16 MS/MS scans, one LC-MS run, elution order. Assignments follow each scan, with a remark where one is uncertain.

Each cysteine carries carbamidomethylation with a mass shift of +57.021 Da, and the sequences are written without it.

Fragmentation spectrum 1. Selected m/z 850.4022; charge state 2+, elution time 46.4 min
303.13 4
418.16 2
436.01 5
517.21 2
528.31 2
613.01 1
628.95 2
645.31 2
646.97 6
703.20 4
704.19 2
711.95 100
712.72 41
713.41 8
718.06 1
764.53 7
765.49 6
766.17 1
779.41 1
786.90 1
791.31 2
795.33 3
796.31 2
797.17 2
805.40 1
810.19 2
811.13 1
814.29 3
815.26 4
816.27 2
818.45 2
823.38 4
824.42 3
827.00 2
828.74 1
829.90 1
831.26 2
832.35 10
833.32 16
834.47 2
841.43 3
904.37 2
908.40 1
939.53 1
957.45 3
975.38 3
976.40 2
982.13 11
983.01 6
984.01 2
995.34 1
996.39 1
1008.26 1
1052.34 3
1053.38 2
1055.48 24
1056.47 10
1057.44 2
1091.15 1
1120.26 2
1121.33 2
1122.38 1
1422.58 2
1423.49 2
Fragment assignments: 303.13 y2; 517.21 y4; 795.33 y6; 1422.58 y13; 711.95 y13^2; 796.31 y6 M+1
Assignment: YIPGGSESIYDVDQR selected as M+1 0.99
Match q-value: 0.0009

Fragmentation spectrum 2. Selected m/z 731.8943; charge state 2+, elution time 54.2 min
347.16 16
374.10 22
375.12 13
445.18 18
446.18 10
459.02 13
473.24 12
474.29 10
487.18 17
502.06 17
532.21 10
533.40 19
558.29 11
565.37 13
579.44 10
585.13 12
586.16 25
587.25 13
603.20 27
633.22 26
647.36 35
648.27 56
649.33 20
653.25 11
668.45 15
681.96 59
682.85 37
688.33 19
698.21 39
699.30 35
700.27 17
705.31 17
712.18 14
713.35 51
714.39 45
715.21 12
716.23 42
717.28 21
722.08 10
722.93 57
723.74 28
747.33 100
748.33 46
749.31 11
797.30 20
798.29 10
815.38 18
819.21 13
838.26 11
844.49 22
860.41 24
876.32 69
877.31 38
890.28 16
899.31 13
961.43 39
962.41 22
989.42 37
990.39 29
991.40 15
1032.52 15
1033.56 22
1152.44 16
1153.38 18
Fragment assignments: 347.16 y3; 446.18 y4; 533.40 y5; 648.27 y6; 747.33 y7; 374.10 y7^2; 860.41 y8; 961.43 y9; 1032.52 y10; 502.06 b5; 603.20 b6; 716.23 b7; 815.38 b8; 585.13 b6-H2O; 797.30 b8-H2O; 688.33 a7; 722.93 p-H2O^2; 649.33 y6 M+1; 717.28 b7 M+1; 748.33 y7 M+1; 798.29 b8-H2O M+1; 962.41 y9 M+1
Assignment: GPEFATIVN(+0.98)SVTVK 0.98
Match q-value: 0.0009

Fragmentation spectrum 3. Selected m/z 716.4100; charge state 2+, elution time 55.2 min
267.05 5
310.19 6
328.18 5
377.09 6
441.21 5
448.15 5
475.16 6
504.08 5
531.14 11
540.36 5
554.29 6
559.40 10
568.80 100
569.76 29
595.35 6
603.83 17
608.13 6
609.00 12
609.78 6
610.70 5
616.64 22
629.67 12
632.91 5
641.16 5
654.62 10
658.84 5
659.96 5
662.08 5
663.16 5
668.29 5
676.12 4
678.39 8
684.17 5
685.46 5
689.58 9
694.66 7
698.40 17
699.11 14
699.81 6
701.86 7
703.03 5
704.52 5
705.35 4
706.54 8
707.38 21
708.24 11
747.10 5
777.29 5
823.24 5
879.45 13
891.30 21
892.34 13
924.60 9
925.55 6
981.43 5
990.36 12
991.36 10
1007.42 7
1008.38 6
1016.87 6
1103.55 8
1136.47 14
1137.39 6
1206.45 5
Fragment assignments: 377.09 y3; 448.15 y4; 777.29 y7; 891.30 y8; 990.36 y9; 1103.55 y10; 609.00 y11^2; 328.18 b3; 441.21 b4; 540.36 b5; 310.19 b3-H2O; 892.34 y8 M+1
Assignment: ITLLVNDTLATEK selected as M+1 0.99
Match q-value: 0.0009

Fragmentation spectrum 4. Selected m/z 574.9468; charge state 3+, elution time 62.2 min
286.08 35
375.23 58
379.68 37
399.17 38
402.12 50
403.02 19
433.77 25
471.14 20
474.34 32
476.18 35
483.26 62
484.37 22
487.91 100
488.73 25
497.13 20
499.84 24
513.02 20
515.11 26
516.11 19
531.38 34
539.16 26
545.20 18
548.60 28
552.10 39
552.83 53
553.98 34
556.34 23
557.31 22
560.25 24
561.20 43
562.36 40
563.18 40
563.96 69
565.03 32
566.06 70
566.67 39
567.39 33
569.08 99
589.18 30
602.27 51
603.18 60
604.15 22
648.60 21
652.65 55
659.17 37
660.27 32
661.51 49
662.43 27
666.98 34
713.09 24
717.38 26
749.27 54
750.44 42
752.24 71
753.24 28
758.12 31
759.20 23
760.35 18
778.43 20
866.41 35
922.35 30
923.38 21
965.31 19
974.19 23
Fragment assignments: 402.12 y3; 515.11 y4; 602.27 y5; 749.27 y6; 965.31 y8; 483.26 y8^2; 659.17 b6; 379.68 b7^2; 974.19 b9; 487.91 b9^2; 661.51 b12^2; 561.20 y10^2 or b10^2; 569.08 p-H2O^3; 403.02 y3 M+1
Assignment: HMEGFGVN(+0.98)TFSLINR 0.75; alternatively HMEGFGVNTFSLIN(+0.98)R 0.15

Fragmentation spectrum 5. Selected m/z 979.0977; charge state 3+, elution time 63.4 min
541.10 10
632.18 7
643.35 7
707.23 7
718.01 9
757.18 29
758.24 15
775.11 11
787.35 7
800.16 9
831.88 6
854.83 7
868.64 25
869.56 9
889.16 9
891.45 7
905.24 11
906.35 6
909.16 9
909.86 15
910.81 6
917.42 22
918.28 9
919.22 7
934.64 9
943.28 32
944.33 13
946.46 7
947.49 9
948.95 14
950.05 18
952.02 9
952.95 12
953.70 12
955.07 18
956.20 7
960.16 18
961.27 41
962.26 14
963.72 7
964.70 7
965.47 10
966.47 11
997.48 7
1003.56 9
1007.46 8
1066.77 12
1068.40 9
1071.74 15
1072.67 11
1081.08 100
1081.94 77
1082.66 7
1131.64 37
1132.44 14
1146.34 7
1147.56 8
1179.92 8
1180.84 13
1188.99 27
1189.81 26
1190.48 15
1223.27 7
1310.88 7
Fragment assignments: 1068.40 y10; 889.16 y16^2; 1081.08 y20^2; 1131.64 y21^2; 1188.99 y22^2; 1310.88 y24^2; 775.11 b7; 934.64 b17^2; 1066.77 b19^2; 541.10 b5-H2O; 757.18 b7-H2O; 917.42 y17^2 or y25^3; 758.24 b7-H2O M+1
Assignment: EGEGWDTPDN(+0.98)GDEVEVHYTGTLLDGTK 0.75

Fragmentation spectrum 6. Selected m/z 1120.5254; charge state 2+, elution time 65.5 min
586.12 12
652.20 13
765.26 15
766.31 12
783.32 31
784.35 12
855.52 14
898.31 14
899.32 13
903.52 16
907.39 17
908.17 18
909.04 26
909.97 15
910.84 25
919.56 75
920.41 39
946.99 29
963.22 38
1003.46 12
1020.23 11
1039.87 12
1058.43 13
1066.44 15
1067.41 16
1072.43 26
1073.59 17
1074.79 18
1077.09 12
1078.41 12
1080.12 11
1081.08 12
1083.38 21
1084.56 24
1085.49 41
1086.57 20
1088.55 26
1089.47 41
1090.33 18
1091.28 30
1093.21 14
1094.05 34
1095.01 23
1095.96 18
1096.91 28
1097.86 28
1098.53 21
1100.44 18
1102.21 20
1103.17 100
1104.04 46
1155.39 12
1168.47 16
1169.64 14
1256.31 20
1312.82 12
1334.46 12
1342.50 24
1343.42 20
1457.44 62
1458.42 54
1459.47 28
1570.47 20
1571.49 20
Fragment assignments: 908.17 y7; 1168.47 y9; 1342.50 y11; 1457.44 y12; 1570.47 y13; 919.56 y16^2; 963.22 y17^2; 783.32 b8; 898.31 b9; 1072.43 b11; 652.20 b7-H2O; 765.26 b8-H2O; 784.35 b8 M+1; 1073.59 b11 M+1; 1343.42 y11 M+1; 1458.42 y12 M+1; 1571.49 y13 M+1
Assignment: LSDSPGLIN(+0.98)SSPYEEGWM(+15.99)IK 0.85
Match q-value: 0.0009

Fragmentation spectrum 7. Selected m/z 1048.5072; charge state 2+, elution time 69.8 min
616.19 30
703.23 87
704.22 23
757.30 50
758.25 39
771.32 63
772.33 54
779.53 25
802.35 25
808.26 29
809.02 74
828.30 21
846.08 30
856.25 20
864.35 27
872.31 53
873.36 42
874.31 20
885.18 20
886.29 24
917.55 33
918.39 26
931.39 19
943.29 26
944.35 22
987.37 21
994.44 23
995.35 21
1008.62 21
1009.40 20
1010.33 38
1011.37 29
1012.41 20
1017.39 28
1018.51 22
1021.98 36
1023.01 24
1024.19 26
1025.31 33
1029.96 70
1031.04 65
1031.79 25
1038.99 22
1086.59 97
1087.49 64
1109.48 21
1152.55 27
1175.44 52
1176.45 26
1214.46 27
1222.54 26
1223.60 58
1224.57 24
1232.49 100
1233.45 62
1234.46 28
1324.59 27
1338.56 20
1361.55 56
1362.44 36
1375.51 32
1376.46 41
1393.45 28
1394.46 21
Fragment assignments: 616.19 y6; 703.23 y7; 802.35 y8; 931.39 y9; 1175.44 y11; 1232.49 y12; 1361.55 y13; 864.35 b7; 1393.45 b12; 1214.46 y12-H2O; 1375.51 b12-H2O; 704.22 y7 M+1; 1176.45 y11 M+1; 1233.45 y12 M+1; 1362.44 y13 M+1; 1394.46 b12 M+1
Assignment: YTLDEIEGPFEVSPDGTVK 0.90
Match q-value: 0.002

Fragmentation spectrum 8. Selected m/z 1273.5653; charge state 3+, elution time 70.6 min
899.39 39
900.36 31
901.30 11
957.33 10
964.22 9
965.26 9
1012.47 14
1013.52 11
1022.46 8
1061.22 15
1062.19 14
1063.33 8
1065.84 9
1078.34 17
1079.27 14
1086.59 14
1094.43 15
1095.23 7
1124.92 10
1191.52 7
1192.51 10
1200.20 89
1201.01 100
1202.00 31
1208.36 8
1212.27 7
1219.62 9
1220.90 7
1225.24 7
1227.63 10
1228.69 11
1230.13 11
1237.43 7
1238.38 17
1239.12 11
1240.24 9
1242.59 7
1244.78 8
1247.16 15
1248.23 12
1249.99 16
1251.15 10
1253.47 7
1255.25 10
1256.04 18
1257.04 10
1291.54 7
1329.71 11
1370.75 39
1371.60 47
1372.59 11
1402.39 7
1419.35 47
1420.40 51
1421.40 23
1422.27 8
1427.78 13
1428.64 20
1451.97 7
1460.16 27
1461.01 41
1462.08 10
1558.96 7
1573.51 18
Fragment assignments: 899.39 y8; 1012.47 y9; 1227.63 y11; 1200.20 y24^2; 1370.75 y27^2; 1427.78 y28^2; 964.22 b8; 1078.34 b9; 1419.35 b12; 1460.16 b28^2; 1061.22 b9-NH3; 1402.39 b12-NH3; 1065.84 y21^2 or b20^2; 1013.52 y9 M+1; 1079.27 b9 M+1; 1420.40 b12 M+1
Assignment: FWGDEAEENPDEPDGPSAADGESSTSQLPVDQLSIK selected as M+1 0.55

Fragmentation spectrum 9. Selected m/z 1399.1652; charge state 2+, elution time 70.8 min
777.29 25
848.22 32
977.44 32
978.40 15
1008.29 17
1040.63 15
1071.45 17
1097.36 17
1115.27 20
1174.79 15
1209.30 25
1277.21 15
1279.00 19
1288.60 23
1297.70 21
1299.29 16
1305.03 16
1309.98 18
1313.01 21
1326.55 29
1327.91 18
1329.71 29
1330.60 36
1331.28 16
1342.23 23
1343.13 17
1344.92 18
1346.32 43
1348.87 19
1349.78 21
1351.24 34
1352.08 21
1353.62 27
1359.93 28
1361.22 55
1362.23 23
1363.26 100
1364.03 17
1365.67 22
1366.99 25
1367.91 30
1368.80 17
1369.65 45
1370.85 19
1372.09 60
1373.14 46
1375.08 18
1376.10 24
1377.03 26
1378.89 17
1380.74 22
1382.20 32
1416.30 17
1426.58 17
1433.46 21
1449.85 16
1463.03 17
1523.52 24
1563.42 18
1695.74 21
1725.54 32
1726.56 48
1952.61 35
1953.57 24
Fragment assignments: 777.29 y7; 848.22 y8; 1563.42 y14; 1726.56 y15; 1299.29 y23^2; 1071.45 b10; 977.44 y9 or y17^2
Assignment: ISSLESQVKVYEEQAQ(+0.98)EASEVAESR 0.25; alternatively ISSLESQVKVYEEQ(+0.98)AQEASEVAESR 0.10; alternatively ISSLESQVKVYEEQAQEASEVAESR selected as M+1 0.10

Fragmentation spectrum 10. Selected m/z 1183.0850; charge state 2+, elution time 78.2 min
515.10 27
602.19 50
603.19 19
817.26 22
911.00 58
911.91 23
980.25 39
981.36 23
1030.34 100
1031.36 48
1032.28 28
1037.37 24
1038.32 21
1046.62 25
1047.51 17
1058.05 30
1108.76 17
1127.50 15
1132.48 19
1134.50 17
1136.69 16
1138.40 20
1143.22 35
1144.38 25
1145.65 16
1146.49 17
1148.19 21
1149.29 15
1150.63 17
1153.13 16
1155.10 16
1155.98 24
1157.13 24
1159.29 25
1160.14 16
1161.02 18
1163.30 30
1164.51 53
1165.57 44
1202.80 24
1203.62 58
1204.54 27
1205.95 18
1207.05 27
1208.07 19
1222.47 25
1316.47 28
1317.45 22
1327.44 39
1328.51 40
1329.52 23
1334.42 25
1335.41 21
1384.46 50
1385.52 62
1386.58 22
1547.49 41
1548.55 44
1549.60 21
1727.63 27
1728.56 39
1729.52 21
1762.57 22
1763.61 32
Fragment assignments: 515.10 y4; 602.19 y5; 1030.34 y9; 1143.22 y10; 1327.44 y12; 1384.46 y13; 1547.49 y14; 817.26 b8; 980.25 b9; 1037.37 b10; 1134.50 b11; 1334.42 b13; 1762.57 b17; 1316.47 b13-H2O; 981.36 b9 M+1; 1031.36 y9 M+1; 1144.38 y10 M+1; 1317.45 b13-H2O M+1; 1328.51 y12 M+1; 1335.41 b13 M+1; 1548.55 y14 M+1
Assignment: VGIFDADVYGPSLPTMVSPENR selected as M+1 0.70; alternatively VGIFDADVYGPSLPTMVNPESR selected as M+1 0.20

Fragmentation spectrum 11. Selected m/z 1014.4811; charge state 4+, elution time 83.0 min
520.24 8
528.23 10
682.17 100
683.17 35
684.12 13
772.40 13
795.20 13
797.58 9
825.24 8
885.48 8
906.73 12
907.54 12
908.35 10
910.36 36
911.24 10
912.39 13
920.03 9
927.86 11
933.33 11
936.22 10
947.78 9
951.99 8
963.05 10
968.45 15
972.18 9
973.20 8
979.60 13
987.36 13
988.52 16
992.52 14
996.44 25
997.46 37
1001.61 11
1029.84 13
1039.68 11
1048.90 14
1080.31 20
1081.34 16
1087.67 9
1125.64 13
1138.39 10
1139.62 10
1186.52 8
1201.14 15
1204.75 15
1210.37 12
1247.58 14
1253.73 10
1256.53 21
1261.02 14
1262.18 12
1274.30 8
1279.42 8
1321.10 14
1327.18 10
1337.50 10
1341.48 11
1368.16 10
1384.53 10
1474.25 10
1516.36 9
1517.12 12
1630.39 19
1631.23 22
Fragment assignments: 682.17 y5; 795.20 y6; 910.36 y7; 1080.31 y9; 1256.53 y22^2; 528.23 b5; 1253.73 b12; 1516.36 b28^2; 1630.39 b30^2; 1186.52 b21-NH3^2; 997.46 a10; 1247.58 y33^3 or y22-H2O^2; 683.17 y5 M+1; 911.24 y7 M+1
Assignment: VTLITPSGKQEVECPDDQ(+0.98)YILDAAEEAGIDLPYSCR selected as M+1 0.50; alternatively VTLITPSGKQ(+0.98)EVECPDDQYILDAAEEAGIDLPYSCR selected as M+1 0.35

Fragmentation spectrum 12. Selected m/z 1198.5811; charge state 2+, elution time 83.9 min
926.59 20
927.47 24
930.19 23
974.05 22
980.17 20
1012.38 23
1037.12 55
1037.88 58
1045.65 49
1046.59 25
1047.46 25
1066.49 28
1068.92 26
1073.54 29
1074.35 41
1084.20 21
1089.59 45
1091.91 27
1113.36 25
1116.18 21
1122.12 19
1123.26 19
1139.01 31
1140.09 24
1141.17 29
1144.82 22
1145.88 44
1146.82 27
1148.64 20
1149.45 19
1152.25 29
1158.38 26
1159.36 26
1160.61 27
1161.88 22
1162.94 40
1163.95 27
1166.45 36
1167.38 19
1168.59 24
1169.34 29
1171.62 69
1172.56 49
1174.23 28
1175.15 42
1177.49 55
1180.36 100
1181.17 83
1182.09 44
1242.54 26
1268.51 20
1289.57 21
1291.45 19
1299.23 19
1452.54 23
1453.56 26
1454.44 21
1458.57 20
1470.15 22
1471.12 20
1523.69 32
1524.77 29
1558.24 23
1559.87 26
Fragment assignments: 1045.65 y9; 1289.57 y11; 1452.54 y12; 1523.69 y13; 1141.17 y22^2; 926.59 y17^2 or b11-NH3; 1046.59 y9 M+1; 1453.56 y12 M+1; 1524.77 y13 M+1
Assignment: NVAAGMTGGLAYMLDEDDTLIPK selected as M+1 0.85
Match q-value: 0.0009

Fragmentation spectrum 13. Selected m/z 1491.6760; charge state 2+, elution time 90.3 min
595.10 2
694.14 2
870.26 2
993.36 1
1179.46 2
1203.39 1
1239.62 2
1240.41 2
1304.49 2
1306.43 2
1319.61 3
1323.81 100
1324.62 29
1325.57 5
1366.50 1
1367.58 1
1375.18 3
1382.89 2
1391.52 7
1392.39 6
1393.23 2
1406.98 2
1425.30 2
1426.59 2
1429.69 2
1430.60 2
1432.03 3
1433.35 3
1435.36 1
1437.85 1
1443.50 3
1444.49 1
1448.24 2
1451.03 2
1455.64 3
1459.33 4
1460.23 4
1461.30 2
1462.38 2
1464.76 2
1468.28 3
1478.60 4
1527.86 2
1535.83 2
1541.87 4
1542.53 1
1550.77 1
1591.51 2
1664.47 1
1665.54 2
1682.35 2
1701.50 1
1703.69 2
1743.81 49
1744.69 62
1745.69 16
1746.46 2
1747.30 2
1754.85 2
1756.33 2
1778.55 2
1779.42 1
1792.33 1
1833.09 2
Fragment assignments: 1179.46 y10; 1391.52 y12; 1478.60 y13; 1319.61 y23^2; 1375.18 y24-H2O^2; 1392.39 y12 M+1
Assignment: LTEGPWTDTMANWSPDGEWIVFASDR selected as M+1 0.85
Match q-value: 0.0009

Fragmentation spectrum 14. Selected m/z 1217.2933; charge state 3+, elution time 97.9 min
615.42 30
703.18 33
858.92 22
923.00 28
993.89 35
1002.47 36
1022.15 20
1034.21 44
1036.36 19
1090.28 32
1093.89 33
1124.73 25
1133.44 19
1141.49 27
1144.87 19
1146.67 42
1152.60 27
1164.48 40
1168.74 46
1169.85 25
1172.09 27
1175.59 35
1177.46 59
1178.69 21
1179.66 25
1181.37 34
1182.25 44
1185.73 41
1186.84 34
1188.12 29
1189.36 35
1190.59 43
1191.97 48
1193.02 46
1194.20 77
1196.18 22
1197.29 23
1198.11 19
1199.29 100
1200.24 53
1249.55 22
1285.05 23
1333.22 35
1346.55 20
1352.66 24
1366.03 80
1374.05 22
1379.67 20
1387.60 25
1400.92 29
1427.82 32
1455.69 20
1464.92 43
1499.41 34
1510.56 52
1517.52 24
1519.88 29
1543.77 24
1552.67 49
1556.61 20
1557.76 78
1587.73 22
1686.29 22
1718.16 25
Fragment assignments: 703.18 y6; 1002.47 y9; 858.92 y15^2; 923.00 y16^2; 1556.61 y28^2; 1379.67 b12
Assignment: IFEFLHGSTMESPIITQANCQQIVTVLLQAMK selected as M+2 0.70

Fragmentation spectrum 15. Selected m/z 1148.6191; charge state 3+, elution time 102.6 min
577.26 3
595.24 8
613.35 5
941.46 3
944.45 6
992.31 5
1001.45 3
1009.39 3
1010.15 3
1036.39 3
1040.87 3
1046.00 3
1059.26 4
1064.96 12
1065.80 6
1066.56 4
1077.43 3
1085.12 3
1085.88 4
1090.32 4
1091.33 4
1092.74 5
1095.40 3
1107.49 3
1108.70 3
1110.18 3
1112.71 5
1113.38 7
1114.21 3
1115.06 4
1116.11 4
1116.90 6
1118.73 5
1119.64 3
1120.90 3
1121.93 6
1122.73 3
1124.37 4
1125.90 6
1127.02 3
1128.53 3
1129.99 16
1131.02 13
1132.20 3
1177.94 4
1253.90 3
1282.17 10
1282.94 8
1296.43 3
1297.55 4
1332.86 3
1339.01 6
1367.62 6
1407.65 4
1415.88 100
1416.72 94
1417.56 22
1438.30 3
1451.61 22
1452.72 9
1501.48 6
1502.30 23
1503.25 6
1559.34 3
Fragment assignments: 1282.17 y23^2; 1415.88 y26^2; 1451.61 y27^2; 613.35 b6; 595.24 b6-H2O
Assignment: TLLITAPGLGQYISGAILFEETLYQTTTDGKK selected as M+1 0.80; alternatively TLLITAPGLGQYISGAILFEETLYQ(+0.98)TTTDGKK 0.05

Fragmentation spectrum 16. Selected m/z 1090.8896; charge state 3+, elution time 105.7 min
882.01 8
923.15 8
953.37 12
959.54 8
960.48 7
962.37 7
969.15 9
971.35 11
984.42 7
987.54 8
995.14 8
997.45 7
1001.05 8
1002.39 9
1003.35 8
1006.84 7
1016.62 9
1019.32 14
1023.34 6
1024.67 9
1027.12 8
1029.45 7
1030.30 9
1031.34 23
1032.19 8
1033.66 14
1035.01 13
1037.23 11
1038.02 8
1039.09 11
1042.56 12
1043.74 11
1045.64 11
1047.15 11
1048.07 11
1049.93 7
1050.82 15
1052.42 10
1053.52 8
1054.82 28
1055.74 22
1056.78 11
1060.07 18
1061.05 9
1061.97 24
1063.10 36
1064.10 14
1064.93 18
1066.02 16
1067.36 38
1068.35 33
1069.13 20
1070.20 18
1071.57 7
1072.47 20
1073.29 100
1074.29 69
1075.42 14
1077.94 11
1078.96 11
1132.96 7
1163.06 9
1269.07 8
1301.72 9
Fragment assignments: no ion series assigned
Assignment: not identified

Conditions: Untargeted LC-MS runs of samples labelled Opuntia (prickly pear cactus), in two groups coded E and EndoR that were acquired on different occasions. The protease used was trypsin. The technique used to fragment the peptides was CID. Fragment m/z values are accurate only to about 0.5.